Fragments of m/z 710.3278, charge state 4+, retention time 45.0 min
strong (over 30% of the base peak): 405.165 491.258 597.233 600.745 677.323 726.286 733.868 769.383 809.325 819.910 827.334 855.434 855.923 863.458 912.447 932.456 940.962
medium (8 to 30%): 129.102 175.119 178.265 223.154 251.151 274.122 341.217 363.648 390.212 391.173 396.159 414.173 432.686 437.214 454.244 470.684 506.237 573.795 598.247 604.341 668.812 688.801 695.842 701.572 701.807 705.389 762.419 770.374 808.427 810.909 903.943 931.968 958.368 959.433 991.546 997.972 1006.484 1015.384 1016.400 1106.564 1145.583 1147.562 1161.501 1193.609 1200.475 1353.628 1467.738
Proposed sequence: HLDAC(+57.02)ETMGNATAIC(+57.02)SDKTGTLTTNR
Certainty: 99%
Elemental formula: C112H188N36O44S3 | Error: +2.8 ppm | Share of listed intensity explained: 79% | Bond coverage: 21 of 25 | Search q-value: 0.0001
Fragment matches:
m/z 175.119: y1
m/z 390.212: y3
m/z 491.258: y4
m/z 604.341: y5
m/z 705.389: y6
m/z 762.419: y7
m/z 863.458: y8
m/z 991.546: y9
m/z 1106.564: y10
m/z 1193.609: y11
m/z 1353.628: y12
m/z 677.323: y12(2+)
m/z 733.868: y13(2+)
m/z 769.383: y14(2+)
m/z 819.910: y15(2+)
m/z 855.434: y16(2+)
m/z 912.447: y17(2+)
m/z 940.962: y18(2+)
m/z 1006.484: y19(2+)
m/z 251.151: b2
m/z 437.214: b4
m/z 726.286: b6
m/z 363.648: b6(2+)
m/z 827.334: b7
m/z 414.173: b7(2+)
m/z 958.368: b8
m/z 1015.384: b9
m/z 1200.475: b11
m/z 600.745: b11(2+)
m/z 668.812: y12-17(2+)
m/z 810.909: y15-18(2+)
m/z 903.943: y17-17(2+)
m/z 931.968: y18-18(2+)
m/z 932.456: y18-17(2+)
m/z 997.972: y19-17(2+)
m/z 809.325: b7-18
m/z 405.165: b7-18(2+)
m/z 470.684: b8-18(2+)
m/z 223.154: a2
m/z 274.122: internal IC(+57.02)

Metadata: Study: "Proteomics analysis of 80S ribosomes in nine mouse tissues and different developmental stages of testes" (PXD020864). Derived from Mus musculus. Conditions of this sample: material: brain; time: adult; extract: 80S ribosome (monosome) proteins. The peptides result from digestion with trypsin. Instrument: Orbitrap Fusion Lumos, HCD.